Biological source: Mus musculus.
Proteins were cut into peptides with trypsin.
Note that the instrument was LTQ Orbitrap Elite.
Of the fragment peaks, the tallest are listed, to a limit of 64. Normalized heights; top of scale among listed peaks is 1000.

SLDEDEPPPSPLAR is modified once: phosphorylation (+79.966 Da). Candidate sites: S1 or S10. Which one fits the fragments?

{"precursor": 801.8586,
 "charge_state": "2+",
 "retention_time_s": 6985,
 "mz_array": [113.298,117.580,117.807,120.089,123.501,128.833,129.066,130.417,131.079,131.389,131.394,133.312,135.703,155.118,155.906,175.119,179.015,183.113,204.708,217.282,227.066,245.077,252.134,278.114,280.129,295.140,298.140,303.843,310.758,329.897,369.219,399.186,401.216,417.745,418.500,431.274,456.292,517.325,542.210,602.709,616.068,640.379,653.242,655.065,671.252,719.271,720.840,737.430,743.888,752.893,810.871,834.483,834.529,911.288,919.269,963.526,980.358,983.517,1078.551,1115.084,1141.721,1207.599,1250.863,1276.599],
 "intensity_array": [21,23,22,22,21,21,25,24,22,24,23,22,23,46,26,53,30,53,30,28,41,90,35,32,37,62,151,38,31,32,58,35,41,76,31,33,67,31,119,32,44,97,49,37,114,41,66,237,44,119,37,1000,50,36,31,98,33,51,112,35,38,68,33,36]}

The position is S1, as in S(+79.97)LDEDEPPPSPLAR. On the basis of y7 at 737.430, y8 at 834.483 and y10 at 1078.551, the site that fits is S1, not S10.

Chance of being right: 99%
Peak annotations: {"175.119": "y1", "183.113": "b2-H3PO4", "227.066": "DE-H2O internal", "245.077": "DE internal", "298.140": "b3-H3PO4", "369.219": "y7++", "417.745": "y8++", "456.292": "y4", "542.210": "b5-H3PO4", "640.379": "y6", "671.252": "b6-H3PO4", "737.430": "y7", "834.483": "y8", "963.526": "y9", "1078.551": "y10", "1207.599": "y11"}